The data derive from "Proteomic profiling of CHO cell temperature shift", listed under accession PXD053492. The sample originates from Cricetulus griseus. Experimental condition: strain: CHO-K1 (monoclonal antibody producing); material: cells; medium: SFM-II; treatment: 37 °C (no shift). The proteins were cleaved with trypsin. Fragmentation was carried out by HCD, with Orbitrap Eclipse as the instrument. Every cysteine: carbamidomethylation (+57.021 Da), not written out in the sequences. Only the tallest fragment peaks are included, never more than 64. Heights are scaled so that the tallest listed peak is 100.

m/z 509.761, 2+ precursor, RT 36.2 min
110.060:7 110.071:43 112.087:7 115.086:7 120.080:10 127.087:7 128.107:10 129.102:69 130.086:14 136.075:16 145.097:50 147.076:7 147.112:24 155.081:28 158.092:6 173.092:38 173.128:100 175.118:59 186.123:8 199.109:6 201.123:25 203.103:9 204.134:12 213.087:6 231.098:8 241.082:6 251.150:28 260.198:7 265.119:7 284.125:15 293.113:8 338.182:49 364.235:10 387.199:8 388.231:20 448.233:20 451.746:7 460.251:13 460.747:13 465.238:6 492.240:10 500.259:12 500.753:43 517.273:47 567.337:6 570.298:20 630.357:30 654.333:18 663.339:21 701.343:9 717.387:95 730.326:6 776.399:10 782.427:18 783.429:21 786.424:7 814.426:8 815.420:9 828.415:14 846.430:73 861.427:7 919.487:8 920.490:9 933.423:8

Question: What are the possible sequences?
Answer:
#1 ATESLENVR, probability 99%

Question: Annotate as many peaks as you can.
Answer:
y1	175.12
y3	388.23
y4	517.27
y5	630.36
y6	717.39
y7	846.43
b2	173.09
y1-NH3	158.09
y7-H2O	828.42
y8-H2O++	465.24
b2-H2O	155.08
b3-H2O	284.13
a2	145.10
p-H2O++	500.75
int. SL-CO	173.13
int. SL	201.12
int. TE-CO	203.10
int. TE-H2O	213.09
int. TE	231.10
immonium R-NH3	112.09
Probable second peptide in the scan: RNLADCLR (2+, m/z 509.27): y3 448.23, b5 570.30, b6 730.33, y7 861.43